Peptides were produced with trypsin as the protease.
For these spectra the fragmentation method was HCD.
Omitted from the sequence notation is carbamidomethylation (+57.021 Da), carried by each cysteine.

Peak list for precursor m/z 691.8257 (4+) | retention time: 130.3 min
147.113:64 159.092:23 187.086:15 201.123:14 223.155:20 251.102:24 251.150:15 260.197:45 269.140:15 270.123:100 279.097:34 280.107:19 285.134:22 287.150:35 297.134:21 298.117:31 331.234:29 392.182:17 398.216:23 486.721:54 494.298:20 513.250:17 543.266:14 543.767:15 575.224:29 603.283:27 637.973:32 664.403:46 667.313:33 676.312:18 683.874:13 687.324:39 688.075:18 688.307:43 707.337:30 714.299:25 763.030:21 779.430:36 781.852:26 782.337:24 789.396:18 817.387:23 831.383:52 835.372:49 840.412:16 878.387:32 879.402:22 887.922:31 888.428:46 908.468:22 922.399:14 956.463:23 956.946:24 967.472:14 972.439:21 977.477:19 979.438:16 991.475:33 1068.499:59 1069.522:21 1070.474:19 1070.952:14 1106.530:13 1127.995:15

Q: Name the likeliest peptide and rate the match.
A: QWYDLFHIVNDAGHCEN(deam)GLYALK
Match probability: 0.99
Other contenders: n/a

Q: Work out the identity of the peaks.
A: y1 = 147.113; Imm-W = 159.092; internal HI-CO = 223.155; internal YD-CO = 251.102; internal HI = 251.150; y2 = 260.197; internal YD = 279.097; internal FH = 285.134; a2 = 287.150; b2-H2O = 297.134; b2-NH3 = 298.117; y3 = 331.234; internal YDL = 392.182; internal LFH = 398.216; b7-H2O^2 = 486.721; y4 = 494.298; b8-H2O^2 = 543.266; b8-H2O^2 13C = 543.767; b4-H2O = 575.224; y10^2 = 603.283; y17^3 = 637.973; y6 = 664.403; y12^2 = 667.313; precursor-H2O^4 = 687.324; b5-H2O = 688.307; b11-H2O^2 = 707.337; y20^3 = 763.030; y7 = 779.430; y14^2 = 781.852; y21^3 = 817.387; y15^2 = 831.383; b6-H2O = 835.372; y16^2 = 887.922; y16^2 13C = 888.428; y8 = 908.468; y17^2 = 956.463; b7-H2O = 972.439; y9 = 1068.499; b18-NH3^2 = 1070.952